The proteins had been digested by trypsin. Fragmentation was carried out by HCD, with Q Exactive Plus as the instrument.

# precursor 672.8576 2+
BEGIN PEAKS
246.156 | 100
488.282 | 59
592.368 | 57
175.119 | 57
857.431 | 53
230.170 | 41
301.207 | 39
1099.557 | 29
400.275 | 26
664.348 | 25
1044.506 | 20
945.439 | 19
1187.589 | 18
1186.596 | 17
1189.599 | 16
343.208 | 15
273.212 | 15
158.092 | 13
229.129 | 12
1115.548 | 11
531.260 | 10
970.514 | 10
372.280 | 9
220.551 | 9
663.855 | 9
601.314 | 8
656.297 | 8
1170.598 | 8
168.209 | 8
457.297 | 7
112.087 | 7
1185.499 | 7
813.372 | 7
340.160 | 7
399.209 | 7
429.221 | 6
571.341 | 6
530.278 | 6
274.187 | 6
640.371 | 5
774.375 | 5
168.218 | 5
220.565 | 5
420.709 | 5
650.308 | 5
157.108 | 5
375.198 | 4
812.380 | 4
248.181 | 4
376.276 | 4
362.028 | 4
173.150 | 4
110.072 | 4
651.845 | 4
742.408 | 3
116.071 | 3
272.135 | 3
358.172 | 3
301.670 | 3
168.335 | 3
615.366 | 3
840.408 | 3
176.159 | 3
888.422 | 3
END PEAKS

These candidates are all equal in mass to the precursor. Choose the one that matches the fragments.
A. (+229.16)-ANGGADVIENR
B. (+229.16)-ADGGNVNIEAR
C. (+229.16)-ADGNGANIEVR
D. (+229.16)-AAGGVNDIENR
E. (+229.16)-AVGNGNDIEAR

E fits best. b and y ions matched to peaks: 4 for A, 12 for B, 5 for C, 4 for D and 17 for E.

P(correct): 99%
Peak identities: imm R-NH3 = 112.087, y1-H2O = 157.108, y1-NH3 = 158.092, y1 = 175.119, y2-NH3 = 229.129, cleaved tag = 230.170, y2 = 246.156, a1 = 273.212, b1 = 301.207, y3-NH3 = 358.172, a2 = 372.280, y3 = 375.198, b2 = 400.275, b3 = 457.297, y4 = 488.282, b4 = 571.341, precursor-H2O^2 = 663.855, precursor-NH3^2 = 664.348, b6 = 742.408, y7 = 774.375, b7-NH3 = 840.408, b7 = 857.431, y8 = 888.422, y9 = 945.439, b8 = 970.514, y10 = 1044.506, b9 = 1099.557, b10 = 1170.598